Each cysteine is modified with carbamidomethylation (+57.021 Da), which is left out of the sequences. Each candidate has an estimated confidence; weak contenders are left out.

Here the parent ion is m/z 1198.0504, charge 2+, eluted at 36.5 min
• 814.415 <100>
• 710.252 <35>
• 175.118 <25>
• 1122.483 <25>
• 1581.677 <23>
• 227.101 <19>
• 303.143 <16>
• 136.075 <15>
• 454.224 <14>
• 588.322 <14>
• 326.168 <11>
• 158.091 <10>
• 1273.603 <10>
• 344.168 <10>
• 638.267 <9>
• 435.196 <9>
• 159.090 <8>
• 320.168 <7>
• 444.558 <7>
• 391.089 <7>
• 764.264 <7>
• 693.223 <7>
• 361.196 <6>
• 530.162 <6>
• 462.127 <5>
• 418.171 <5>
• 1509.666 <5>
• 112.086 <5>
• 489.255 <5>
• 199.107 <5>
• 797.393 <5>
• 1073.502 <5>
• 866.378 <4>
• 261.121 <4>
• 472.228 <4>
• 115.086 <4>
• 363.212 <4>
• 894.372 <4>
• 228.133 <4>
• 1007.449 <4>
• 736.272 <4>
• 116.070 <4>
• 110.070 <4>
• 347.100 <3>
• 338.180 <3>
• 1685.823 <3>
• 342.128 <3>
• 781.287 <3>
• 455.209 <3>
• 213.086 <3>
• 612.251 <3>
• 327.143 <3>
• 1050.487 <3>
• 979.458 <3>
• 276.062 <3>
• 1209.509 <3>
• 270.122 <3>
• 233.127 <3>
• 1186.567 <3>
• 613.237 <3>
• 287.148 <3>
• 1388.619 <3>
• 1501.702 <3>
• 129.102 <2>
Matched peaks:
| m/z | ion |
|---|---|
| 175.12 | y1 +R |
| 361.20 | y2 +W |
| 489.26 | y3 +Q |
| 588.32 | y4 +V |
| 814.42 | y6 +PE |
| 1073.50 | y9 +GSD |
| 1186.57 | y10 +L |
| 1273.60 | y11 +S |
| 1388.62 | y12 +D |
| 1501.70 | y13 +L |
| 1685.82 | y15 +AI |
| 320.17 | b2 +YR |
| 435.20 | b3 +D |
| 710.25 | b5 +CD |
| 781.29 | b6 +A |
| 894.37 | b7 +I |
| 1007.45 | b8 +L |
| 1122.48 | b9 +D |
| 1209.51 | b10 +S |
| 1581.68 | b14 |
| 158.09 | y1-NH3 |
| 344.17 | y2-NH3 |
| 472.23 | y3-NH3 |
| 797.39 | y6-NH3 |
| 303.14 | b2-NH3 |
| 418.17 | b3-NH3 |
| 693.22 | b5-NH3 |
| 764.26 | b6-NH3 |
| 866.38 | a7 |
| 979.46 | a8 |
| 199.11 | internal PE-CO |
| 213.09 | internal DP |
| 227.10 | internal PE |
| 228.13 | internal VQ |
| 276.06 | internal DC |
| 326.17 | internal PEV |
| 342.13 | internal DPE |
| 347.10 | internal CDA |
| 391.09 | internal DCD |
| 454.22 | internal PEVQ |
| 462.13 | internal DCDA |
| 112.09 | imm(R-NH3) |
| 136.08 | imm(Y) |
| 159.09 | imm(W) |
Proposed peptide: YRDCDAILDSLGSDPEVQWR
Estimated probability: 0.99
Runners-up: none
Mods: only the fixed ones; Mass error: -2.0 ppm; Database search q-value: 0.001; Protein: Uncharacterized protein (CSKR_201538, A0A8T1MSW8); Observed mass: 2394.086 Da; Residues the ladder does not order: Y1-R2, C4-D5, G12-D14, P15-E16

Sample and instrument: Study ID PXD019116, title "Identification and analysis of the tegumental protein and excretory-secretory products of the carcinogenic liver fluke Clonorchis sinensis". Species in the dataset: Rattus norvegicus and Clonorchis sinensis. Experimental condition: time: adult stage. Digestion of the proteins employed trypsin. Instrument for these spectra: LTQ Orbitrap Elite.